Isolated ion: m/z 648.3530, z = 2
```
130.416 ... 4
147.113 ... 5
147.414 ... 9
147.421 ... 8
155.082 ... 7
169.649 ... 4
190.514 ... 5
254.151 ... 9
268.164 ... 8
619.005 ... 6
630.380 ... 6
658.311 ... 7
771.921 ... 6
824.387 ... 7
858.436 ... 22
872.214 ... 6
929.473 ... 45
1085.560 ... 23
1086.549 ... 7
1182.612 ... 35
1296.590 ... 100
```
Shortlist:
  LPGVASISADTHK [0.99]
Chemical formula: C56H94N16O19
Theoretical neutral mass: 1294.6881 Da
Matched intensity: 49%
Protein: sphinganine-1-phosphate aldolase (LOC113500470, A0A7E5W8S1)
Residues: 323-335
Organism: Trichoplusia ni
Measured neutral mass: 1294.691 Da
Order not fixed by the main ion series: S6-I7, S8-H12
Peaks accounted for:
y1: 147.113
y6: 658.311
y8: 858.436
y9: 929.473
y11: 1085.560
y12: 1182.612
b3: 268.164
internal PG: 155.082
internal PGV: 254.151

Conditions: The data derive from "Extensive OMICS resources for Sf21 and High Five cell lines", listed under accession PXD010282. Species in the dataset: Spodoptera frugiperda and Trichoplusia ni. Recorded for this sample: strain: High Five; material: cells; extract: tryptic peptides, high pH reversed-phase prefractionated; method: MaxQuant Andromeda peak list, HCD FTMS. Protein cleavage by trypsin. Processing: isotope clusters collapsed and converted to charge 1; other peaks left as measured.